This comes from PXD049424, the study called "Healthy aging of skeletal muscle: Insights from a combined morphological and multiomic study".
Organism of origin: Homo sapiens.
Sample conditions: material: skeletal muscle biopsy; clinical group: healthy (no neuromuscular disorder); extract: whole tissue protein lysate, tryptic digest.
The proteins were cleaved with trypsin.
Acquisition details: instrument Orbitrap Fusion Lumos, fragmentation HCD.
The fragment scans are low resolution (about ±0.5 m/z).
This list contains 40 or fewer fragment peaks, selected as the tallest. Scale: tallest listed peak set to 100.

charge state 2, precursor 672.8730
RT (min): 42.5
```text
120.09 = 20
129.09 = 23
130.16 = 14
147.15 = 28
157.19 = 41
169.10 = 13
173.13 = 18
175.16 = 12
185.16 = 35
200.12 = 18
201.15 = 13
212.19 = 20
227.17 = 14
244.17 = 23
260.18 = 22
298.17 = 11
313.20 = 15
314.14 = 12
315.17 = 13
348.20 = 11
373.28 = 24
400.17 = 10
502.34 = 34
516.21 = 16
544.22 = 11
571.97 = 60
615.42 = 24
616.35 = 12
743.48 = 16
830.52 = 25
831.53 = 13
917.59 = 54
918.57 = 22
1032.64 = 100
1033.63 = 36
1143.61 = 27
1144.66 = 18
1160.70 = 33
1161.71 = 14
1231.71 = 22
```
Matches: {"LAQDSSQIELLK": 0.99}
Modified residues: none | Calculated monoisotopic mass: 1343.7296 Da | Mass error: +1.3 ppm | Bonds covered: 11 of 11 | Species: Homo sapiens | Residues the ladder does not order: none
Peak labels:
- 129.09: y1-18
- 147.15: y1
- 157.19: a2
- 185.16: b2
- 260.18: y2
- 313.20: b3
- 373.28: y3
- 400.17: a4
- 502.34: y4
- 571.97: y10-18^2
- 615.42: y5
- 616.35: y5 13C
- 743.48: y6
- 830.52: y7
- 831.53: y7 13C
- 917.59: y8
- 918.57: y8 13C
- 1032.64: y9
- 1033.63: y9 13C
- 1143.61: y10-17
- 1144.66: y10-17 13C
- 1160.70: y10
- 1161.71: y10 13C
- 1231.71: y11